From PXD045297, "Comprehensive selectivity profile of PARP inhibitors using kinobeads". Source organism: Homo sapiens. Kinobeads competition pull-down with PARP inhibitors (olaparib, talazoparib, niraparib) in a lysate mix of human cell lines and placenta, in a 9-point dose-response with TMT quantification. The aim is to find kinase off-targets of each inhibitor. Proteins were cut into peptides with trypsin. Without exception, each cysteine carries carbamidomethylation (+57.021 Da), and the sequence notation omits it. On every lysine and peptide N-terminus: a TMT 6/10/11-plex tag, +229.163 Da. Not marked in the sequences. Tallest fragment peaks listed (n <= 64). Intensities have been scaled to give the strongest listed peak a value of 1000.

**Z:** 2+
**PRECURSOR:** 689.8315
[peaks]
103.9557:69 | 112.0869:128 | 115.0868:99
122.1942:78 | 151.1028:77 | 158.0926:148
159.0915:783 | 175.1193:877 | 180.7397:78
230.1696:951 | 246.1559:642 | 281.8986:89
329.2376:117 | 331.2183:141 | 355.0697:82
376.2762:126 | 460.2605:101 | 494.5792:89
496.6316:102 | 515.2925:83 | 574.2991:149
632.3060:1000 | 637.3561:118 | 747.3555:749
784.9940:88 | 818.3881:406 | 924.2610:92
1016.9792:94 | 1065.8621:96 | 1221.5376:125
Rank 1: TEGDWWEAR (confidence 99%)
Mods: only the fixed ones
Chemical formula: C59[13C]4H88N15[15N]O19
Monoisotopic mass: 1377.6516 Da
Explained intensity: 76%
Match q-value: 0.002
What each peak is:
632.3060 → b4
230.1696 → tag ion
175.1193 → y1
159.0915 → imm W
747.3555 → y5
246.1559 → y2
818.3881 → b5
158.0926 → y1-NH3
331.2183 → b1
112.0869 → imm R-NH3
460.2605 → b2